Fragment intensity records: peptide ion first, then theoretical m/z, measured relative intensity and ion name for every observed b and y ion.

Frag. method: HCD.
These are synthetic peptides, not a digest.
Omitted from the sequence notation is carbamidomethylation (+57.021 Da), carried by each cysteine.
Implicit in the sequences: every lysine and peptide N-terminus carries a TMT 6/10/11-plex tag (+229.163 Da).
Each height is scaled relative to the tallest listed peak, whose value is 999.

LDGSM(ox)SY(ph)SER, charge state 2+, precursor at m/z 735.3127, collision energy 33
BEGIN PEAKS
175.119|430 y1
304.162|50 y2
343.254|260 b1
391.194|50 y3
458.281|999 b2
515.303|70 b3
602.335|90 b4
634.223|40 y4
721.255|70 y5
749.370|60 b5
836.402|40 b6
1012.344|290 y8
1079.432|40 b7
1127.371|110 y9
1295.506|80 b9
END PEAKS

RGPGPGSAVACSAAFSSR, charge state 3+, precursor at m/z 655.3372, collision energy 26
BEGIN PEAKS
175.119|120 y1
349.183|90 y3
376.224|60 b6++
419.740|100 b7++
443.198|140 y8++
455.259|400 b8++
496.251|190 y4
504.793|989 b9++
540.312|999 b10++
567.289|280 y5
620.327|480 b11++
638.326|270 y6
663.843|400 b12++
699.362|320 b13++
725.358|390 y7
734.880|450 b14++
808.414|210 b15++
851.930|80 b16++
885.388|410 y8
895.446|140 b17++
956.425|440 y9
1055.494|100 y10
END PEAKS

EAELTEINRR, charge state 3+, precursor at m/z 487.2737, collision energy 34
BEGIN PEAKS
166.114|11 y2++
175.119|319 y1
223.135|42 y3++
279.677|383 y4++
331.220|42 y2
344.198|42 y5++
359.213|96 b1
394.722|96 y6++
430.250|223 b2
445.263|74 y3
451.264|436 y7++
515.786|21 y8++
551.304|255 y9++
558.347|53 y4
559.292|999 b3
643.351|223 b9++
672.377|414 b4
687.390|53 y5
773.424|149 b5
788.437|53 y6
902.467|213 b6
1015.551|21 b7
END PEAKS

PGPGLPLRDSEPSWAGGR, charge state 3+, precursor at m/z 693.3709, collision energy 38
BEGIN PEAKS
175.119|330 y1
232.140|40 y2
289.162|100 y3
327.223|20 b1
360.199|120 y4
365.685|160 y7++
384.244|210 b2
509.324|150 b8++
538.319|320 b4
546.278|90 y5
566.837|270 b9++
609.286|40 y11++
610.353|130 b10++
633.310|80 y6
651.403|689 b5
674.875|549 b11++
714.355|130 y13++
723.401|30 b12++
730.363|999 y7
766.917|270 b13++
770.897|30 y14++
847.934|150 y16++
859.957|120 b14++
861.540|60 b7
876.445|130 y17++
895.475|100 b15++
923.986|60 b16++
946.438|250 y9
952.497|220 b17++
1061.465|140 y10
END PEAKS

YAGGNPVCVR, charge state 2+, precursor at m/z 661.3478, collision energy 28
BEGIN PEAKS
175.119|809 y1
274.187|160 y2
393.234|979 b1
434.218|100 y3
464.271|470 b2
521.292|140 b3
578.314|100 b4
630.339|340 y5
692.357|999 b5
744.382|50 y6
801.404|80 y7
858.425|400 y8
888.478|390 b7
929.462|619 y9
1048.508|200 b8
END PEAKS